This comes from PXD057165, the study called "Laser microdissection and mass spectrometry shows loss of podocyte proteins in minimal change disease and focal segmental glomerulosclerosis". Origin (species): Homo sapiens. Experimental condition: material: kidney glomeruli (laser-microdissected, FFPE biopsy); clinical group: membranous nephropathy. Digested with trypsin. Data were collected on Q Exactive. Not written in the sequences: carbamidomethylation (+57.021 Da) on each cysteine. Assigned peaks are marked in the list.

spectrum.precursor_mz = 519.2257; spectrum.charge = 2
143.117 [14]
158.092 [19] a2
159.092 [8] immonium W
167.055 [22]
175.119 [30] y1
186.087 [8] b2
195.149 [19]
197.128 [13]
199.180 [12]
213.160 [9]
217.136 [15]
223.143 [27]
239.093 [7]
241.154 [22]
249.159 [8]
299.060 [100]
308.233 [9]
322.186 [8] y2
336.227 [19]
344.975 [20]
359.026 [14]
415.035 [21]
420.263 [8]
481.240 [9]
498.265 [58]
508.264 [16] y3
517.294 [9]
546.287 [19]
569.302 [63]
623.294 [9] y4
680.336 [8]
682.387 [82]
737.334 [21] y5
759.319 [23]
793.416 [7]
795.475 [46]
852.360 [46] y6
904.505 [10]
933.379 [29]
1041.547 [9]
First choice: NADNDWFR [secure]
Formula: C45H60N14O15; Calculated monoisotopic mass: 1036.4363 Da; Precursor error: +0.6 ppm; Bond coverage: 6 of 7; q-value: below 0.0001; Protein: Ubiquitin-fold modifier-conjugating enzyme 1 (UFC1, Q9Y3C8); Species: Homo sapiens; Measured neutral mass: 1036.437 Da; Residues the ladder does not order: N1-A2